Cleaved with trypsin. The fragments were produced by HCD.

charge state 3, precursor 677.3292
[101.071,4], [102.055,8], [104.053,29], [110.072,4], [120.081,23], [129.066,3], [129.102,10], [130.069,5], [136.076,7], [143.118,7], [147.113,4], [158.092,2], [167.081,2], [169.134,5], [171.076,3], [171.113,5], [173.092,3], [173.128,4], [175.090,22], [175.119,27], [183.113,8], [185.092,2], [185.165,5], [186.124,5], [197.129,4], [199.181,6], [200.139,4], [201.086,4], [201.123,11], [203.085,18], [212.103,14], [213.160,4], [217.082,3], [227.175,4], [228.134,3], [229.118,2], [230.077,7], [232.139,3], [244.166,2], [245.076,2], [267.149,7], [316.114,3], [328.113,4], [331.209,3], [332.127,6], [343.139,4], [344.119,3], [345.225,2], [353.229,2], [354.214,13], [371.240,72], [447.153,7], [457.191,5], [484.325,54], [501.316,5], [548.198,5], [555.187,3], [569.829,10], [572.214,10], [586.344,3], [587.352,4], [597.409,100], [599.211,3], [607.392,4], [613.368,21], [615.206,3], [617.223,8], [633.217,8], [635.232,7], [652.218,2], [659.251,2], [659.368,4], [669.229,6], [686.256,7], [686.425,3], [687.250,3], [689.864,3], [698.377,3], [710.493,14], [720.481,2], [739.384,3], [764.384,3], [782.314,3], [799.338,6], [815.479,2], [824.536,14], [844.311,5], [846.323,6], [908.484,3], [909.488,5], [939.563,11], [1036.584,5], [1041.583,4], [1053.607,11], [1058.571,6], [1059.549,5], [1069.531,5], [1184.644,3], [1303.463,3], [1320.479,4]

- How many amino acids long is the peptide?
  Its length is 18 residues.

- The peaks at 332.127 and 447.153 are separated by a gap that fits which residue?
  A gap of 115.026 fits aspartate (D), residue mass 115.027.

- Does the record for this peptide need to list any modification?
  No, nothing to report.

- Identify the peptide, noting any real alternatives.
  MAEDTSPNMNDNILLPVR
ID confidence: 99%

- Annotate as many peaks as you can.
  y5 at 597.409, y3 at 371.240, y4 at 484.325, Imm-M at 104.053, y1 at 175.119, a2 at 175.090, b2 at 203.085, y7 at 824.536, y6 at 710.493, int(PN) at 212.103, y3-NH3 at 354.214, y9 at 1053.607, y8 at 939.563, int(PNMND) at 572.214, b6-H2O at 617.223, Imm-E at 102.055, b6 at 635.232, b4 at 447.153, int(PNMNDN) at 686.256, int(ND) at 230.077, b3 at 332.127, int(IL-CO) at 199.181, b8 at 846.323, y9-NH3 at 1036.584, b5 at 548.198, y3(2+) at 186.124, int(PV-CO) at 169.134, int(NI-CO) at 200.139, int(PV) at 197.129, int(AE) at 201.086, int(IL) at 227.175, b12 at 1320.479, int(AED) at 316.114, int(NDN) at 344.119, int(DT) at 217.082, y12-NH3(2+) at 689.864, int(NI) at 228.134, y10 at 1184.644, y12(2+) at 698.377, int(AE-CO) at 173.092, b12-NH3 at 1303.463, int(SP-H2O) at 167.081, int(ED) at 245.076, int(SP) at 185.092, y1-NH3 at 158.092, y3-H2O at 353.229

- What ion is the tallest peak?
  The annotation at m/z 597.409 is y5, which stands for the last 5 residues (LLPVR), charge 1+.

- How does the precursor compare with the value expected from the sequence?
  The calculated m/z equals 677.3276; accordingly, the error equals +2.4 ppm.